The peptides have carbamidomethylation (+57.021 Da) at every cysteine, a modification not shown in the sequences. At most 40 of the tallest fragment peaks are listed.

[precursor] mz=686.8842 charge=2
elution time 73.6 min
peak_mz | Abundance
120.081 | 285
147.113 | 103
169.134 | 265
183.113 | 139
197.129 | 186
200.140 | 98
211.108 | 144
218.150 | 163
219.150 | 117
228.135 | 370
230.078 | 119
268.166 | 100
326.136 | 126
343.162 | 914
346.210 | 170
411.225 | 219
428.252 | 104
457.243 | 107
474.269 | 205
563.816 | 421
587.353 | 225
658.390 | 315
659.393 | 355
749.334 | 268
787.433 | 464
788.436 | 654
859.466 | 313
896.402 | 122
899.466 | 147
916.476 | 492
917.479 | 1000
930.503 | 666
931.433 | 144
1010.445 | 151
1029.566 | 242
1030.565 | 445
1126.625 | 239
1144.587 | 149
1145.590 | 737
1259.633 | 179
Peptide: VFPVAGADVQTLR
Confidence: 85%
Modifications: none; Matched intensity: 32%; Cleavages seen: 4 of 12; Protein match: Sulfhydryl oxidase 1 (QSOX1, O00391); Residues: 135-147; Precursor neutral mass: 1371.754 Da; Order not shown by the fragments: V1-F2, G6-R13
Fragment assignments: 859.466 = y8; 930.503 = y9; 1029.566 = y10; 1126.625 = y11; 563.816 = y11^2; 457.243 = y9-NH3^2; 219.150 = a2; 228.135 = internal VAG; 268.166 = internal PVA; 343.162 = internal DVQ; 120.081 = F immonium

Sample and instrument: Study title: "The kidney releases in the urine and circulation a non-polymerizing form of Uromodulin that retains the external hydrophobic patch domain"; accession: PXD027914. The sample was taken from Homo sapiens. Recorded for this sample: method: Orbitrap Fusion Lumos, trypsin digest, EThcD. The proteins had been digested by trypsin. Fragmentation by HCD.